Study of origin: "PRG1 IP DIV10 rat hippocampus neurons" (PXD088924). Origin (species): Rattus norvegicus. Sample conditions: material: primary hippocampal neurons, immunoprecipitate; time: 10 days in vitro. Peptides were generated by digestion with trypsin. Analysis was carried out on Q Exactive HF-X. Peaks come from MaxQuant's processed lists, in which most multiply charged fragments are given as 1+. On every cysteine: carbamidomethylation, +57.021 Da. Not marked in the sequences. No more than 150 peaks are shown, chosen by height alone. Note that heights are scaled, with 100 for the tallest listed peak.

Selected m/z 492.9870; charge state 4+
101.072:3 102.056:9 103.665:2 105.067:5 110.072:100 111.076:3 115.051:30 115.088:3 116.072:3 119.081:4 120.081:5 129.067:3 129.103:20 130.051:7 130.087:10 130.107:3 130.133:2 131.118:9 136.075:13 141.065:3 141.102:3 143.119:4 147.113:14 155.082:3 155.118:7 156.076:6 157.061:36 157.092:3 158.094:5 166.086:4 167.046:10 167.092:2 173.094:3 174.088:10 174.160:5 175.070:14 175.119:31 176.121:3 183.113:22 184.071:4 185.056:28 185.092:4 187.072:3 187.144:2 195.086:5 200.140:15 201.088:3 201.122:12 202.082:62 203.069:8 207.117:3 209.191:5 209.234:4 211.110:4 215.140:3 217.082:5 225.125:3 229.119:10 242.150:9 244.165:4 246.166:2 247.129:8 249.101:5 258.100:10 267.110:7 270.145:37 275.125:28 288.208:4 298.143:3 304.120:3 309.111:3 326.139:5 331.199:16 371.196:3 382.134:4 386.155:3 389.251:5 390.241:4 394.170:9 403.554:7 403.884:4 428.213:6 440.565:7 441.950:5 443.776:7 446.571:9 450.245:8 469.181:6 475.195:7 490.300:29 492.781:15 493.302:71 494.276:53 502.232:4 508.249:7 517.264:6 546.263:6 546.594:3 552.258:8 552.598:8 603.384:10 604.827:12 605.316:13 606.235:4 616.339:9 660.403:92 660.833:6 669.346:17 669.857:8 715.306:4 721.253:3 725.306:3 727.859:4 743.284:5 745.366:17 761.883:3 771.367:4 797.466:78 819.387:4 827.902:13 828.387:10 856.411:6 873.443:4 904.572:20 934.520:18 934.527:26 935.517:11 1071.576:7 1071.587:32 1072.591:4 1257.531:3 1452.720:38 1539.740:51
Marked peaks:
y1: 175.119
y2: 288.208
y3: 389.251
y4: 490.300
y5: 603.384
y6: 660.403
y7: 797.466
y8: 934.520
y9: 1071.576
y10 2+: 604.827
y10 3+: 403.554
y11 2+: 669.346
y11 3+: 446.571
y12: 1452.720
y13: 1539.740
y14 2+: 827.902
y14 3+: 552.258
b2: 202.082
y1-NH3: 158.094
y11-NH3 2+: 660.833
y14-NH3 2+: 819.387
b2-H2O: 184.071
b2-NH3: 185.056
b3-NH3: 298.143
b7-H2O: 743.284
a2: 174.088
DS-CO internal: 175.070
IT-CO internal: 187.144
ID-CO internal: 201.122
DS internal: 203.069
IT internal: 215.140
ID internal: 229.119
HH-CO internal: 247.129
EH-H2O internal: 249.101
EH internal: 267.110
HH internal: 275.125
N[Deamidated]EH internal: 382.134
imm. E: 102.056
imm. H: 110.072
imm. H isotope: 111.076
y1 isotope: 176.121
y14 3+ isotope: 552.598
y8 isotope: 935.517
Interpretation: SNIDSN[Deamidated]EHHHHGITTIR
Confidence in the match: 0.95
Modified residues: deamidation on N6 | Bonds covered: 15 of 16 | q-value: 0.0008 | Protein: Phospholipid phosphatase-related protein type 4 (Plppr4, G3V864) | Residues: 691-707 | Organism: Rattus norvegicus